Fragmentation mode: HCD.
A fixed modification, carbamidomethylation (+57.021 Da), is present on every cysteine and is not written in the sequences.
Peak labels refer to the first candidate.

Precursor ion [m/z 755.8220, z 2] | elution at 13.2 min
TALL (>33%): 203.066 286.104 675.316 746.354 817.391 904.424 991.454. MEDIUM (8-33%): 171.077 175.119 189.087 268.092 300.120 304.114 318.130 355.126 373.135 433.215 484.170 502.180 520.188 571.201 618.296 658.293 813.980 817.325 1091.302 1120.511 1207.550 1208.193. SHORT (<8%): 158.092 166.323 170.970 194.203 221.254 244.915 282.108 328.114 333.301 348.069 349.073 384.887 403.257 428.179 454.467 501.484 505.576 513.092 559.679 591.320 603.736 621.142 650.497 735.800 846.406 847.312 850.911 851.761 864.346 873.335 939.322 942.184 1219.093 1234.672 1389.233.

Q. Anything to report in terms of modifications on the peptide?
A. None to report.

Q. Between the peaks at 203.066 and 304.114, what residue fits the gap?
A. The gap amounts to 101.048; the matching residue is threonine (T) at residue mass 101.048.

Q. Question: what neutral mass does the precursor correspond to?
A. 1509.629 Da = 2 × (m/z − 1.00728).

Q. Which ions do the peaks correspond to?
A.
m/z 175.119: y1
m/z 433.215: y4
m/z 618.296: y6
m/z 675.316: y7
m/z 746.354: y8
m/z 817.391: y9
m/z 904.424: y10
m/z 991.454: y11
m/z 203.066: b2
m/z 304.114: b3
m/z 520.188: b5
m/z 158.092: y1-NH3
m/z 658.293: y7-NH3
m/z 286.104: b3-H2O
m/z 373.135: b4-H2O
m/z 502.180: b5-H2O
m/z 171.077: internal TS-H2O
m/z 189.087: internal TS
m/z 300.120: internal TSE-H2O
m/z 318.130: internal TSE

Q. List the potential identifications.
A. SDTSESSAAGGQGNSR, probability 99%